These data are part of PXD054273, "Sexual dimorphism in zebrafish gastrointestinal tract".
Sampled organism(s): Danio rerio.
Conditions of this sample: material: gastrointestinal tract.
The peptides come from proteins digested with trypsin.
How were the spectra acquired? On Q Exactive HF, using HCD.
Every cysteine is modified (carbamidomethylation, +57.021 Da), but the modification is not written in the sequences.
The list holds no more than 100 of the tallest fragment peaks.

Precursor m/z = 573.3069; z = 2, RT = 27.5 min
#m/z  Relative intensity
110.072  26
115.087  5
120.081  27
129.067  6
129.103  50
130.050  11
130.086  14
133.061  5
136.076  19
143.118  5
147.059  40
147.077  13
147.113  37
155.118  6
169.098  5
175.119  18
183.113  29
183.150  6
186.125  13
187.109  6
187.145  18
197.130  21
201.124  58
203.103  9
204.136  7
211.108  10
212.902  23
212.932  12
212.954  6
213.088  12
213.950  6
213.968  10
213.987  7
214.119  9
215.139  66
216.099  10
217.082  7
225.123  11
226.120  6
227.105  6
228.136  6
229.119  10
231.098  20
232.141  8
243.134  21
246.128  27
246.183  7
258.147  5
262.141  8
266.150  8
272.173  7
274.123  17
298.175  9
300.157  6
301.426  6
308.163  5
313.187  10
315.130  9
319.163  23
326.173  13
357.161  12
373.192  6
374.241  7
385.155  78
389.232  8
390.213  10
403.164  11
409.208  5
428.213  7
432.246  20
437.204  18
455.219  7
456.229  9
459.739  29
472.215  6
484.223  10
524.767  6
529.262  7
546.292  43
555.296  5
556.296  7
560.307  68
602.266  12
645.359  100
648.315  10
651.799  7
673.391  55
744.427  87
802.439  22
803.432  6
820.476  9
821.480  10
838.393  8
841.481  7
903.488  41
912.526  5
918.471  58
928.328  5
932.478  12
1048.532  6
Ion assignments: 129.103 [y1-H2O]; 130.086 [y1-NH3]; 147.113 [y1]; 215.139 [a2]; 225.123 [b2-H2O]; 243.134 [b2]; 246.183 [y2]; 300.157 [int(ELG)]; 315.130 [int(GEQ)]; 326.173 [b3-H2O]; 374.241 [y3]; 428.213 [int(LGEQ)]; 455.219 [b4-H2O]; 560.307 [y5]; 673.391 [y6]; 802.439 [y7]; 903.488 [y8]
Top candidate: ELTELGEQVK
How sure: secure
Modified residues: none
Chemical formula: C49H84N12O19
Monoisotopic mass: 1144.5976 Da
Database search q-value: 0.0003
Order taken from the database: E1-L2, G6-E7